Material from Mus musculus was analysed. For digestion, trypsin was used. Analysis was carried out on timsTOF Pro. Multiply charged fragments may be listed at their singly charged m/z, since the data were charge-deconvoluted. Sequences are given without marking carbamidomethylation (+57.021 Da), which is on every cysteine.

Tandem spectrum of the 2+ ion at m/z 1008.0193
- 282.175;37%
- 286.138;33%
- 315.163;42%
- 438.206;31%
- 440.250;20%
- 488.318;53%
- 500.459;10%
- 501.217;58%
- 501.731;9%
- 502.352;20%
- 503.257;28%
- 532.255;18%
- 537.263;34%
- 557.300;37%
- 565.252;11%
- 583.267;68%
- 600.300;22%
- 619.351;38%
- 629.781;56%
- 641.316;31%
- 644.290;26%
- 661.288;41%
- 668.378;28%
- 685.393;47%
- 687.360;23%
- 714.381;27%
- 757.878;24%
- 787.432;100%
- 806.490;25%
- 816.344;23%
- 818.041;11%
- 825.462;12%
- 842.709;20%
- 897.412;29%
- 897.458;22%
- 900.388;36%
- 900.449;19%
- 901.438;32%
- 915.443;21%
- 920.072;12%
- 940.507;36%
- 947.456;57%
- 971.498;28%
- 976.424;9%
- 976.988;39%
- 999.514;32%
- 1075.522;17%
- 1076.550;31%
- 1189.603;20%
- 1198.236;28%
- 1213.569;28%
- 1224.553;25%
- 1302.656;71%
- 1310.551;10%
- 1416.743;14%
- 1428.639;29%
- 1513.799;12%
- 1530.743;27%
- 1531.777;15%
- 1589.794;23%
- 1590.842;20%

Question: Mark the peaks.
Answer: 488.318: y_4, 619.351: y_5, 787.432: y_7, 947.456: y_8, 1075.522: y_10, 1302.656: y_12, 1530.743: y_14, 315.163: b_3, 600.300: b_6, 940.507: b_9, 583.267: b_6-NH3, 999.514: p-NH3 2+, 286.138: int(IGD)

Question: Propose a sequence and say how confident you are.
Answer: QSVIGDINIGACPAMLDLK - 0.99

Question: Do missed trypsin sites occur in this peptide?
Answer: None present.

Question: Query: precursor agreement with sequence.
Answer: The m/z should be 1008.0186 in theory, so the error is +0.7 ppm.

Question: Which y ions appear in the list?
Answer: y4, y5, y7, y8, y10, y12 and y14.